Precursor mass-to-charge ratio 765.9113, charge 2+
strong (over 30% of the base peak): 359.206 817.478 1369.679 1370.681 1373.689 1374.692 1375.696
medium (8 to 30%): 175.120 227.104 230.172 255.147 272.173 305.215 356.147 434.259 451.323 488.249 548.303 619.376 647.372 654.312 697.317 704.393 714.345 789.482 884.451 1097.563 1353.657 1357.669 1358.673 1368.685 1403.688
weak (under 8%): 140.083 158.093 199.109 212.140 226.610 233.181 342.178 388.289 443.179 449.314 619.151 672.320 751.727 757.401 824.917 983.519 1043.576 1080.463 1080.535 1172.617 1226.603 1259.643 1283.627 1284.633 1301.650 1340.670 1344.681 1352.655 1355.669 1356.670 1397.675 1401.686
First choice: (+304.21)-ENVGLPEESPR
Estimated confidence: 0.99
Lower-ranked matches: none
Modifications: a TMTpro tag on the N-terminus
Precursor mass error: +4.6 ppm
Explained intensity: 45%
Backbone bonds with an ion: 9 of 10
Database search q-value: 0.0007
Source protein: Protein ELYS (Ahctf1, Q8CJF7)
Position in protein: 1499-1509
Taxon: Mus musculus
Precursor neutral mass: 1529.808 Da
Stretches of unproven order: P6-E7
Interpreted peaks: 175.120 y1 | 272.173 y2 | 359.206 y3 | 488.249 y4 | 714.345 y6 | 884.451 y8 | 983.519 y9 | 1097.563 y10 | 434.259 b1 | 548.303 b2 | 647.372 b3 | 704.393 b4 | 817.478 b5 | 1043.576 b7 | 1172.617 b8 | 1259.643 b9 | 158.093 y1-NH3 | 255.147 y2-NH3 | 342.178 y3-NH3 | 697.317 y6-NH3 | 1080.535 y10-NH3 | 619.376 a3 | 789.482 a5 | 757.401 p-NH3++ | 199.109 internal-PE-CO | 227.104 internal-PE | 356.147 internal-PEE | 443.179 internal-PEES | 305.215 intact tag

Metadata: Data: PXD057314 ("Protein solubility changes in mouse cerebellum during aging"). Sampled organism(s): Mus musculus. The peptides result from digestion with trypsin. For these measurements the instrument was Orbitrap Exploris 480 and fragmentation was done by HCD.